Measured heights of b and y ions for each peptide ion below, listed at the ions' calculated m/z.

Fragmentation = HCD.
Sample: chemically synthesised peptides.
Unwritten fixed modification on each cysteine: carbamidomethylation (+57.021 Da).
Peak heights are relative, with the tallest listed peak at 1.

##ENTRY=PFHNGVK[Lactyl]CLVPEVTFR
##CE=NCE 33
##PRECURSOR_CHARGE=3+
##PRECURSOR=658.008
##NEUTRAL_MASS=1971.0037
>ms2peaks
(175.12 | 0.07) (y_1)
(245.13 | 0.02) (b_2)
(322.19 | 0.01) (y_2)
(326.18 | 0.03) (y_5++)
(374.70 | 0.14) (y_6++)
(382.19 | 0.02) (b_3)
(423.24 | 0.03) (y_3)
(426.72 | 0.10) (b_7++)
(496.23 | 0.02) (b_4)
(522.30 | 0.17) (y_4)
(553.25 | 0.03) (b_5)
(560.79 | 0.01) (y_9++)
(651.35 | 0.10) (y_5)
(652.32 | 0.08) (b_6)
(748.40 | 1.00) (y_6)
(847.47 | 0.09) (y_7)
(852.44 | 0.12) (b_7)
(960.55 | 0.06) (y_8)

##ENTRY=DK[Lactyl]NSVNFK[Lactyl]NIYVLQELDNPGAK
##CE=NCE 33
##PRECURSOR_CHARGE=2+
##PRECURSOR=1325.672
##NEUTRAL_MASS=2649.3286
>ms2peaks
(147.11 | 0.05) (y_1)
(218.15 | 0.07) (y_2)
(275.17 | 0.09) (y_3)
(316.15 | 0.62) (b_2)
(372.22 | 1.00) (y_4)
(430.19 | 0.48) (b_3)
(486.27 | 0.49) (y_5)
(517.23 | 0.24) (b_4)
(601.29 | 0.28) (y_6)
(616.29 | 0.06) (b_5)
(714.38 | 0.26) (y_7)
(730.34 | 0.06) (b_6)
(843.42 | 0.25) (y_8)
(877.41 | 0.20) (b_7)
(971.48 | 0.21) (y_9)
(1077.52 | 0.06) (b_8)
(1084.56 | 0.58) (y_10)
(1183.63 | 0.32) (y_11)
(1304.65 | 0.09) (b_10)
(1346.70 | 0.58) (y_12)
(1459.78 | 0.17) (y_13)
(1573.82 | 0.25) (y_14)
(1773.94 | 0.10) (y_15)
(1921.01 | 0.06) (y_16)

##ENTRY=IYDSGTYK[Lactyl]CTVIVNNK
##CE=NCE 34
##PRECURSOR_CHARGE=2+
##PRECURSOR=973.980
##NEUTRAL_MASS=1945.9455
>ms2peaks
(147.11 | 0.15) (y_1)
(261.16 | 0.44) (y_2)
(277.15 | 0.26) (b_2)
(375.20 | 1.00) (y_3)
(392.18 | 0.26) (b_3)
(474.27 | 0.83) (y_4)
(587.35 | 0.71) (y_5)
(686.42 | 0.17) (y_6)
(787.47 | 0.22) (y_7)
(800.35 | 0.05) (b_7)
(1468.75 | 0.08) (y_12)

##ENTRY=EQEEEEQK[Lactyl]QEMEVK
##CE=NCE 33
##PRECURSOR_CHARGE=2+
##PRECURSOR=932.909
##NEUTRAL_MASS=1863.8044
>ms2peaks
(147.11 | 0.80) (y_1)
(246.18 | 1.00) (y_2)
(258.11 | 0.67) (b_2)
(375.22 | 0.44) (y_3)
(387.15 | 0.31) (b_3)
(506.26 | 0.60) (y_4)
(516.19 | 0.44) (b_4)
(635.31 | 0.50) (y_5)
(645.24 | 0.47) (b_5)
(763.37 | 0.70) (y_6)
(963.48 | 0.54) (y_7)
(1091.54 | 0.22) (y_8)
(1220.58 | 0.54) (y_9)
(1349.63 | 0.34) (y_10)
(1478.67 | 0.33) (y_11)
(1607.71 | 0.21) (y_12)

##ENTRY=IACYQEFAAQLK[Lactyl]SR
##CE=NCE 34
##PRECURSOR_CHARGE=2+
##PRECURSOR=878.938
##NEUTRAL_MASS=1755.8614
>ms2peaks
(175.12 | 0.37) (y_1)
(185.13 | 0.15) (b_2)
(262.15 | 0.17) (y_2)
(345.16 | 0.06) (b_3)
(462.27 | 0.21) (y_3)
(561.30 | 0.06) (y_9++)
(575.35 | 0.20) (y_4)
(703.41 | 0.30) (y_5)
(774.45 | 0.58) (y_6)
(845.48 | 0.77) (y_7)
(992.55 | 0.97) (y_8)
(1121.59 | 1.00) (y_9)
(1249.65 | 0.59) (y_10)
(1412.72 | 0.43) (y_11)
(1572.75 | 0.12) (y_12)